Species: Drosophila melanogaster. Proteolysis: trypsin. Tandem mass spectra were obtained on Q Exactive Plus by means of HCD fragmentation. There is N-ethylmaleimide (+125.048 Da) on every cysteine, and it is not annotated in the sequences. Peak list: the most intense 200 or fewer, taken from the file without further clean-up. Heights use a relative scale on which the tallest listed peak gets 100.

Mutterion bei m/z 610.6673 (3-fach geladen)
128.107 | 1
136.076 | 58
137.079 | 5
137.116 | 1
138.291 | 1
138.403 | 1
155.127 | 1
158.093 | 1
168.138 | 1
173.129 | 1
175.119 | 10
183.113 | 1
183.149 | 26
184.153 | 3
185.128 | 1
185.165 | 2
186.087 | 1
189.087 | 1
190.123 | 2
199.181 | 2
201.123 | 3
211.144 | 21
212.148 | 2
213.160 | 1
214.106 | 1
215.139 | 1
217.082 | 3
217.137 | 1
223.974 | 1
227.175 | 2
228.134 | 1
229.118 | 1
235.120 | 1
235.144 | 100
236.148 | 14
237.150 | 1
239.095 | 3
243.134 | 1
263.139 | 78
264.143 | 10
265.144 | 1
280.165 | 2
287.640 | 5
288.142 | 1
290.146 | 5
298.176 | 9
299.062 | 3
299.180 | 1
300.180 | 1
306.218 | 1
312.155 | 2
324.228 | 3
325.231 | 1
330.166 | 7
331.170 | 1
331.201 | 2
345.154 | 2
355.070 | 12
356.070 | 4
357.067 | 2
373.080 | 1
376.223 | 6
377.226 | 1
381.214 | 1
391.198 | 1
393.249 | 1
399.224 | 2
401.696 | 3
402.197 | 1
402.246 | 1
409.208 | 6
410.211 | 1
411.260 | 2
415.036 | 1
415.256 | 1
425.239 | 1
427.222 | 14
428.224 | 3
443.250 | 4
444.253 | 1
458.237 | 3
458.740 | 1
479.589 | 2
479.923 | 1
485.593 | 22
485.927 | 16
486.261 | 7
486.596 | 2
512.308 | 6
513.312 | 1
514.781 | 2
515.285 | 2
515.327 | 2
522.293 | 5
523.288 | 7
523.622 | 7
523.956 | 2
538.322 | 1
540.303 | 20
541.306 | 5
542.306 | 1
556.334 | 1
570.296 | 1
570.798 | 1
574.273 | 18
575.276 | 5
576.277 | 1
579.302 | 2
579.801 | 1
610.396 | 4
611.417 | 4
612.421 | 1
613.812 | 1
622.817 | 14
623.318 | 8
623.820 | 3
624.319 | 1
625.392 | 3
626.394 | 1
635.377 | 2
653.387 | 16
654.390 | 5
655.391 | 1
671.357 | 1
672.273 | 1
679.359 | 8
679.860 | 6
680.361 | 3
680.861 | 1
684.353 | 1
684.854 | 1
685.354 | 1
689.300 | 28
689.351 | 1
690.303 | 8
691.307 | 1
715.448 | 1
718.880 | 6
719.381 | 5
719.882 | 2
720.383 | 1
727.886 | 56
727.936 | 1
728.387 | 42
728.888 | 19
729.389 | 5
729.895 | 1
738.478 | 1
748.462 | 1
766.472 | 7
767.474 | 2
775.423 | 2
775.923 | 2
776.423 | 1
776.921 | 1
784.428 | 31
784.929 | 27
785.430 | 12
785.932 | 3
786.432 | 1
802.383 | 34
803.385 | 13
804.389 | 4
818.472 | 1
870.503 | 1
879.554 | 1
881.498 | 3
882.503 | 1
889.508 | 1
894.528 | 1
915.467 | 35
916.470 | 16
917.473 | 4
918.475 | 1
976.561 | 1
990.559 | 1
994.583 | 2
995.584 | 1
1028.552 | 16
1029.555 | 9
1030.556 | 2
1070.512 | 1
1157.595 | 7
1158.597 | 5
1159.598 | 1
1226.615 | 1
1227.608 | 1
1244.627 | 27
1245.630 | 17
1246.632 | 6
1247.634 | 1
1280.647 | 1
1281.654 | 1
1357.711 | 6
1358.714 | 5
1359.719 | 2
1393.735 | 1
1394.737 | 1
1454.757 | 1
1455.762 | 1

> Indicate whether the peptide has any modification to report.
No.

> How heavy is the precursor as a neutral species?
1828.980 Da, which is the difference m/z − 1.00728 multiplied by 3.

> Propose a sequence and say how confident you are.
#1 YVLPLSEIILDFHDR	high

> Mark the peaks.
136.076 Imm-Y
137.079 Imm-Y iso1
158.093 y1-NH3
173.129 int(LS-CO)
175.119 y1
183.113 int(LS-H2O)
183.149 int(LP-CO)
184.153 int(LP-CO) iso1
185.165 int(VL-CO)
189.087 int(SE-CO)
199.181 int(II-CO)
201.123 int(LS)
211.144 int(LP)
212.148 int(LP) iso1
213.160 int(VL)
214.106 y3²⁺
215.139 int(EI-CO)
217.082 int(SE)
227.175 int(II)
229.118 int(LD)
235.144 a2
236.148 a2 iso1
237.150 a2 iso2
243.134 int(EI)
263.139 b2
264.143 b2 iso1
265.144 b2 iso2
280.165 int(PLS-H2O)
287.640 y4²⁺
288.142 y4²⁺ iso1
290.146 y2
298.176 int(PLS)
299.180 int(PLS) iso1
312.155 int(LSE-H2O)
324.228 int(LPL)
325.231 int(LPL) iso1
330.166 int(LSE)
331.170 int(LSE) iso1
345.154 y5²⁺
376.223 b3
377.226 b3 iso1
401.696 y6²⁺
402.197 y6²⁺ iso1
411.260 int(LPLS)
427.222 int(PLSE)
428.224 int(PLSE) iso1
443.250 int(LSEI)
444.253 int(LSEI) iso1
458.237 y7²⁺
458.740 y7²⁺ iso1
485.593 y12³⁺
485.927 y12³⁺ iso1
486.261 y12³⁺ iso2
486.596 y12³⁺ iso3
514.781 y8²⁺
515.285 y8²⁺ iso1
523.288 y13³⁺
523.622 y13³⁺ iso1
523.956 y13³⁺ iso2
540.303 int(PLSEI)
541.306 int(PLSEI) iso1
542.306 int(PLSEI) iso2
570.296 y9-H2O²⁺
570.798 y9-H2O²⁺ iso1
574.273 y4
575.276 y4 iso1
576.277 y4 iso2
579.302 y9²⁺
579.801 y9²⁺ iso1
613.812 y10-H2O²⁺
622.817 y10²⁺
623.318 y10²⁺ iso1
623.820 y10²⁺ iso2
624.319 y10²⁺ iso3
653.387 int(PLSEII)
654.390 int(PLSEII) iso1
655.391 int(PLSEII) iso2
672.273 y5-NH3
679.359 y11²⁺
679.860 y11²⁺ iso1
680.361 y11²⁺ iso2
680.861 y11²⁺ iso3
689.300 y5
690.303 y5 iso1
691.307 y5 iso2
718.880 y12-H2O²⁺
719.381 y12-H2O²⁺ iso1
719.882 y12-H2O²⁺ iso2
720.383 y12-H2O²⁺ iso3
727.886 y12²⁺
728.387 y12²⁺ iso1
728.888 y12²⁺ iso2
729.389 y12²⁺ iso3
775.423 y13-H2O²⁺
775.923 y13-H2O²⁺ iso1
776.423 y13-H2O²⁺ iso2
776.921 y13-H2O²⁺ iso3
784.428 y13²⁺
784.929 y13²⁺ iso1
785.430 y13²⁺ iso2
785.932 y13²⁺ iso3
802.383 y6
803.385 y6 iso1
804.389 y6 iso2
915.467 y7
916.470 y7 iso1
917.473 y7 iso2
918.475 y7 iso3
1028.552 y8
1029.555 y8 iso1
1030.556 y8 iso2
1157.595 y9
1158.597 y9 iso1
1159.598 y9 iso2
1226.615 y10-H2O
1227.608 y10-NH3
1244.627 y10
1245.630 y10 iso1
1246.632 y10 iso2
1247.634 y10 iso3
1357.711 y11
1358.714 y11 iso1
1359.719 y11 iso2
1454.757 y12
1455.762 y12 iso1